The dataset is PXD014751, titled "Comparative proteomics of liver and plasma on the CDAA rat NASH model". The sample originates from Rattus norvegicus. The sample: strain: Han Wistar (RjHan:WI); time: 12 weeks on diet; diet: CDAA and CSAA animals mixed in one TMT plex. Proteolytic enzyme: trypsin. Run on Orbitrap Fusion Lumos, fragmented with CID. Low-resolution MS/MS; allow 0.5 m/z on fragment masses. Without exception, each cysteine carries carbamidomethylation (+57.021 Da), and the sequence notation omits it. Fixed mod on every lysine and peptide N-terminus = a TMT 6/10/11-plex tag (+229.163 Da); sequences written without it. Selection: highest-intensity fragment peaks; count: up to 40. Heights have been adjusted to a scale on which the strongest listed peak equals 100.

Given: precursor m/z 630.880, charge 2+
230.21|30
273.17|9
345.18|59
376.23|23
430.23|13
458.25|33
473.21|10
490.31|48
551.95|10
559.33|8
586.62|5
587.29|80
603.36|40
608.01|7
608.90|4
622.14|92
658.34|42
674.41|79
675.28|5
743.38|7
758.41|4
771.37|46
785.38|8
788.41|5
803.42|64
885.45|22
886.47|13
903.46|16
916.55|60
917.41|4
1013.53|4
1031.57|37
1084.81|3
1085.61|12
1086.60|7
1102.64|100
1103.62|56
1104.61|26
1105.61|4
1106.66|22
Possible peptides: {"DIEALNK": 0.99}
PTMs: only the fixed ones | Elemental formula: C50[13C]8H99N11[15N]2O17 | Monoisotopic mass: 1259.7491 Da | Share of listed intensity explained: 68% | Cleavages seen: 6 of 6 | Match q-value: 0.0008 | Precursor neutral mass: 1259.745 Da
Peaks accounted for: 622.14 -> precursor-H2O^2, 587.29 -> b3, 674.41 -> y4, 803.42 -> y5, 916.55 -> y6, 345.18 -> b1, 490.31 -> y2, 771.37 -> b5, 658.34 -> b4, 603.36 -> y3, 458.25 -> b2, 376.23 -> y1, 885.45 -> b6, 430.23 -> a2, 886.47 -> b6 13C, 473.21 -> y2-NH3, 785.38 -> y5-H2O, 559.33 -> a3, 743.38 -> a5, 675.28 -> y4 13C, 917.41 -> y6 13C